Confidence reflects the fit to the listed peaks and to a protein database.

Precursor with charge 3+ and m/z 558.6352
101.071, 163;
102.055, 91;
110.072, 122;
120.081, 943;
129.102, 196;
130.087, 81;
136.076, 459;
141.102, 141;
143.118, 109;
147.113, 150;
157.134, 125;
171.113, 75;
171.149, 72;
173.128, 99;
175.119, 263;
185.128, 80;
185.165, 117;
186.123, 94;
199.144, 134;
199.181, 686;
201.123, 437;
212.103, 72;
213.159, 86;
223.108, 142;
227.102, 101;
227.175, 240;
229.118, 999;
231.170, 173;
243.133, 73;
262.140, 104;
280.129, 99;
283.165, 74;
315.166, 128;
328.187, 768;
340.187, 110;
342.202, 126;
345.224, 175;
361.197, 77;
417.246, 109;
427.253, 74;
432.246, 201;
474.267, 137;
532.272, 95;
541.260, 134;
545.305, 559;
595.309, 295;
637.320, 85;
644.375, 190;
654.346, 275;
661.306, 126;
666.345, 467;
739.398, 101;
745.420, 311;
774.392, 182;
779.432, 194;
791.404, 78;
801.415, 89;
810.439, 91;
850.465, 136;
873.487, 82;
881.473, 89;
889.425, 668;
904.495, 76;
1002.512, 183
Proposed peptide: (cam)-KEPELFQTVAEGLR (confidence 40%); alternatively K(cam)EPELFQTVAEGLR (confidence 30%); alternatively KE(cam)PELFQTVAEGLR (confidence 20%)
These differ only in where the modification sits.
Fragment ions (first sequence):
m/z 175.119: y1
m/z 345.224: y3
m/z 474.267: y4
m/z 545.305: y5
m/z 644.375: y6
m/z 745.420: y7
m/z 873.487: y8
m/z 186.123: b1
m/z 315.166: b2
m/z 541.260: b4
m/z 654.346: b5
m/z 801.415: b6
m/z 637.320: b5-NH3
m/z 340.187: PEL internal
m/z 101.071: Imm-Q
m/z 102.055: Imm-E
m/z 120.081: Imm-F

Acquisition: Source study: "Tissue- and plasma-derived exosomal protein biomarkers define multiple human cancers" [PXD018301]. Organisms in this study: Homo sapiens and Mus musculus. Sample details: strain: 4T1 (breast cancer cell line); material: exosomes from cell culture supernatant; extract: sequential ultracentrifugation, tryptic digest. The proteins were cleaved with trypsin. The fragments were produced by HCD.